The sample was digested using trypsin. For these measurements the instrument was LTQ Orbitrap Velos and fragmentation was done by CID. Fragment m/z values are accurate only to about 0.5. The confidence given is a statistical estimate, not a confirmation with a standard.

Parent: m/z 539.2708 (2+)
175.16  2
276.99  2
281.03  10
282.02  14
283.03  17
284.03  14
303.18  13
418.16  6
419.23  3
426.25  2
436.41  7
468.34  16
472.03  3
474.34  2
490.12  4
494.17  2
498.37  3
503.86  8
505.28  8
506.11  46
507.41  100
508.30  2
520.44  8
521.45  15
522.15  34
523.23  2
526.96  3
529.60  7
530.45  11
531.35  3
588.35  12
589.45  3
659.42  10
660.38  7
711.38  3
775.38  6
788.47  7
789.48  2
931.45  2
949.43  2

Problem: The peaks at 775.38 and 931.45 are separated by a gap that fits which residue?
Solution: The gap comes to 156.07. The residue that fits is arginine (R), residue mass 156.10.

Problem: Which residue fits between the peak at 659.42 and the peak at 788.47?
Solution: The step is 129.05; glutamate (E) has residue mass 129.04 and matches it.

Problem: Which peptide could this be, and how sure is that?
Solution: AAM[Oxidation]EAGIDRK (99%)

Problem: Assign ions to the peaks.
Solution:
m/z 303.18: y2
m/z 418.16: y3
m/z 531.35: y4
m/z 588.35: y5
m/z 659.42: y6
m/z 788.47: y7
m/z 468.34: y8^2
m/z 503.86: y9^2
m/z 490.12: b5
m/z 775.38: b8
m/z 931.45: b9
m/z 530.45: prec-18^2
m/z 589.45: y5 13C
m/z 789.48: y7 13C